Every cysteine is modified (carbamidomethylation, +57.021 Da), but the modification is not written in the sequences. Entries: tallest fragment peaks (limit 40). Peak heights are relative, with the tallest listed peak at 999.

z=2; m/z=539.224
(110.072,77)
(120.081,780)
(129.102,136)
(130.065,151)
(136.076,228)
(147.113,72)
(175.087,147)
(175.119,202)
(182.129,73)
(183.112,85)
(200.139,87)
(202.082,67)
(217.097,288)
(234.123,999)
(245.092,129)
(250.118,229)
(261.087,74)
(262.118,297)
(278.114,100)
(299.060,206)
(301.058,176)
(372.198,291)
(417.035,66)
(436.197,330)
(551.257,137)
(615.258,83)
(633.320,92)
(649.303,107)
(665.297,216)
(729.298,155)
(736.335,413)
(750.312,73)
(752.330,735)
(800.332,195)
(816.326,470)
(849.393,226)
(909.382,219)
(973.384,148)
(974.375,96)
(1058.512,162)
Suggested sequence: NAHYEGGAVC, 50%
Peak labels:
mz,ion
110.072,Imm-H
136.076,Imm-Y
278.114,y2
615.258,b5
729.298,b7
800.332,b8

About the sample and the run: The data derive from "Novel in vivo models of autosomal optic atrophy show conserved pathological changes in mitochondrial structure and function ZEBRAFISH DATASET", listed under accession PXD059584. Sample species: Danio rerio. Experimental condition: material: larval heads. Peptides were produced with trypsin as the protease. Tandem mass spectra were obtained on Q Exactive. These are deconvoluted peaks, so an ion of higher charge, the precursor included, can appear at its 1+ m/z.